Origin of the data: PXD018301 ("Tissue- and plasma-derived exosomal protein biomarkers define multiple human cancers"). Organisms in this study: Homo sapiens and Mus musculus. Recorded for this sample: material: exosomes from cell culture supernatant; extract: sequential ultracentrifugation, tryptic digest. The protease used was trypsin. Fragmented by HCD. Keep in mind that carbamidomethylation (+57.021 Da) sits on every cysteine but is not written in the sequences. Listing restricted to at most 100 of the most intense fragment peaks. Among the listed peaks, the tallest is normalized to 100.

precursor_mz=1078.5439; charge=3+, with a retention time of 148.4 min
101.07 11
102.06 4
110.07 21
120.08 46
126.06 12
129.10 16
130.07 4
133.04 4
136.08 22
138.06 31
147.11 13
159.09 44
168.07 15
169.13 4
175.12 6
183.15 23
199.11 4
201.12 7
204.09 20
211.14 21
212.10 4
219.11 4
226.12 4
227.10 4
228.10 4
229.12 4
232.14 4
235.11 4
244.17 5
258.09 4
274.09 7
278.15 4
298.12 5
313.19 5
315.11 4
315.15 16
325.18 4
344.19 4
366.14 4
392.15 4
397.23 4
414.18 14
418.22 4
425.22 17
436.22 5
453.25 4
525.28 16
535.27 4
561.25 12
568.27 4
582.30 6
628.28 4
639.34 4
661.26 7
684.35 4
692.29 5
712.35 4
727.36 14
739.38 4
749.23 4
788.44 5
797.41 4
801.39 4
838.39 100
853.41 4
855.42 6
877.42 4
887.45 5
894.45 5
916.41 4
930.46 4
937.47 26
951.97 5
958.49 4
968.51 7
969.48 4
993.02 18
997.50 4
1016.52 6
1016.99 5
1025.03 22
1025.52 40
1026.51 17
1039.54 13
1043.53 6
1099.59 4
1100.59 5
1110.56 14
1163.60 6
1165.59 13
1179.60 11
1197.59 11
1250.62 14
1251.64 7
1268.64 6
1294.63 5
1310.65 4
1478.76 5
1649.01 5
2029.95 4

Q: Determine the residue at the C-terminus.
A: Lysine, i.e. K.

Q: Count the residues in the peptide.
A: It contains 29 residues.

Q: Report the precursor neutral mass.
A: Result 3232.610 Da; calc: (m/z − 1.00728) × 3.

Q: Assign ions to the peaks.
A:
y1: 147.11
y2: 278.15
y3: 425.22
y7: 838.39
y8: 937.47
y10: 1165.59
y11: 1294.63
b5: 628.28
b6: 727.36
b8: 855.42
b9: 968.51
b10: 1039.54
b11: 1110.56
b12: 1197.59
b13: 1268.64
b15: 1478.76
y1-H2O: 129.10
y12-H2O++: 712.35
b12-H2O: 1179.60
b13-H2O: 1250.62
b19-NH3++: 1026.51
int PI-CO: 183.15
int DL-CO: 201.12
int PI: 211.14
int DL: 229.12
int PC: 258.09
int GALA: 313.19
int PCG: 315.11
int WQ: 315.15
int FED: 392.15
int PIW: 397.23
int VPCG: 414.18
int PIWQ: 525.28
int PCGVF: 561.25
int PCGVFM: 692.29
int PIWQFE: 801.39
Imm-Q: 101.07
Imm-E: 102.06
Imm-H: 110.07
Imm-F: 120.08
Imm-C(cam): 133.04
Imm-Y: 136.08
Imm-W: 159.09

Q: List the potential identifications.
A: YPHMVVGALAASAPIWQFEDLVPCGVFMK (90%)

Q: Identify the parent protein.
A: Lysosomal Pro-X carboxypeptidase (PRCP, P42785, Homo sapiens), residues 192 to 220.

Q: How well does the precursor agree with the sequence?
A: That is an error of +5.8 ppm, since the calculated m/z is 1078.5377.

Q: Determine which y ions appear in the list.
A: y1, y2, y3, y7, y8, y10 and y11.